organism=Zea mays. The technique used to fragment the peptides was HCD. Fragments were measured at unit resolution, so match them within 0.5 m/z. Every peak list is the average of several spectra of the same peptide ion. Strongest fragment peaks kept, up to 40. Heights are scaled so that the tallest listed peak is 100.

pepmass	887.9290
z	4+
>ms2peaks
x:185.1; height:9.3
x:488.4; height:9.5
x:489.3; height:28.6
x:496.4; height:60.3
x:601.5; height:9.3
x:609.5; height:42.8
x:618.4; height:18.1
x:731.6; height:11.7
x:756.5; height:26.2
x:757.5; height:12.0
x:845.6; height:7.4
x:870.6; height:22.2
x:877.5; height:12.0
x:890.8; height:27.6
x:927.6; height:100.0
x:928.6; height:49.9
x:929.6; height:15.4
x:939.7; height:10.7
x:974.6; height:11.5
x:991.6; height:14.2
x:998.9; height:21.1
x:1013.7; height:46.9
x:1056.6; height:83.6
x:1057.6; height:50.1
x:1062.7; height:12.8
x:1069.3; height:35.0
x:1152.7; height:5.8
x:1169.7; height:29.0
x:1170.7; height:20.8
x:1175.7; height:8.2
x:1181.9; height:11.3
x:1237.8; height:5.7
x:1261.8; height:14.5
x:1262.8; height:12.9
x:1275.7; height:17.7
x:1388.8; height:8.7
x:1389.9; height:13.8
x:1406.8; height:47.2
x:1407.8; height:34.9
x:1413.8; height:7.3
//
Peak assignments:
496.4  y(4)
609.5  y(5) +I
756.5  y(6) +F
870.6  y(7) +N
927.6  y(8) +G
1056.6  y(9) +E
1169.7  y(10) +L
991.6  b(8)
1275.7  b(10) +HF
1406.8  b(11) +M
890.8  b(14) 2+ +PYL
1069.3  b(17) 2+ +DEI
1152.7  y(10)-NH3
974.6  b(8)-NH3
1181.9  b(19)-H2O 2+
757.5  y(6) isotope
928.6  y(8) isotope
1057.6  y(9) isotope
1170.7  y(10) isotope
1407.8  b(11) isotope
Ranked matches:
- LFILDHHDHFMPYLDEINELEGNFIYASR, 90%
Bonds covered: 12 of 28 | Residues whose order the peaks leave open: L1-D8, H9-F10, P12-L14, D15-I17, N18-E19, Y26-R29